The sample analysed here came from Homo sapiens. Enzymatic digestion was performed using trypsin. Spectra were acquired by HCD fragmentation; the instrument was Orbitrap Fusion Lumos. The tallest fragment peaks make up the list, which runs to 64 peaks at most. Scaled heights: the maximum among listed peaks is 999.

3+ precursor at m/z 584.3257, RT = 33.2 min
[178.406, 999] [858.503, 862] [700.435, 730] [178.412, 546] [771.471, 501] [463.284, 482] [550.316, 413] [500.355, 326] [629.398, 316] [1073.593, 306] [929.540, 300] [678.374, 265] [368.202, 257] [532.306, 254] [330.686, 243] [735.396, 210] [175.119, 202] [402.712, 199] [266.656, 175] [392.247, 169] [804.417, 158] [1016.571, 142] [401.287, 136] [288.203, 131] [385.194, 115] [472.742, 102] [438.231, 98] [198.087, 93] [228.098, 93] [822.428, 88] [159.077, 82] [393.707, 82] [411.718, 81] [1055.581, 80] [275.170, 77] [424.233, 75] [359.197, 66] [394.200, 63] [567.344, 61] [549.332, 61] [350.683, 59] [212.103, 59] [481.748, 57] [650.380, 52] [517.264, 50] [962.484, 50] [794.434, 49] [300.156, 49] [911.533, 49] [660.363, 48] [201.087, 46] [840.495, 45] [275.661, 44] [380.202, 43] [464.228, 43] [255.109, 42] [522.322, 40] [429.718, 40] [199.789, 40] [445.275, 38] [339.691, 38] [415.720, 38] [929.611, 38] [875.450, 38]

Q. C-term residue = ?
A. R (arginine).

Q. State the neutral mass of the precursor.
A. M = (m/z − 1.00728) × 3 = 1749.955 Da.

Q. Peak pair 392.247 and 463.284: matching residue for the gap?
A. The match is alanine (A): gap 71.037, residue mass 71.037.

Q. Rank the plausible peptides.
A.
1) (tmtpro)-SASQGSASAAEVLLR (99%)

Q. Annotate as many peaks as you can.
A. 159.08 int AS, 175.12 y1, 201.09 int AE, 288.20 y2, 300.16 int AEV, 392.25 b1, 401.29 y3, 445.28 b2-H2O, 463.28 b2, 500.36 y4, 522.32 a3, 532.31 b3-H2O, 550.32 b3, 629.40 y5, 650.38 a4, 660.36 b4-H2O, 678.37 b4, 700.44 y6, 735.40 b5, 771.47 y7, 794.43 a6, 804.42 b6-H2O, 822.43 b6, 840.50 y8-H2O, 858.50 y8, 875.45 b7-H2O, 911.53 y9-H2O, 929.54 y9, 962.48 b8-H2O, 1016.57 y10, 1055.58 y11-H2O, 1073.59 y11

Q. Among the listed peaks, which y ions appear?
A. y1, y2, y3, y4, y5, y6, y7, y8, y9, y10 and y11.

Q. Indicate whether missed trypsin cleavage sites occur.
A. There are none.

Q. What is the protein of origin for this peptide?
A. BOS complex subunit NCLN (NCLN, Q969V3), residues 163 to 177.

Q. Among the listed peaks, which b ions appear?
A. b1, b2, b3, b4, b5 and b6.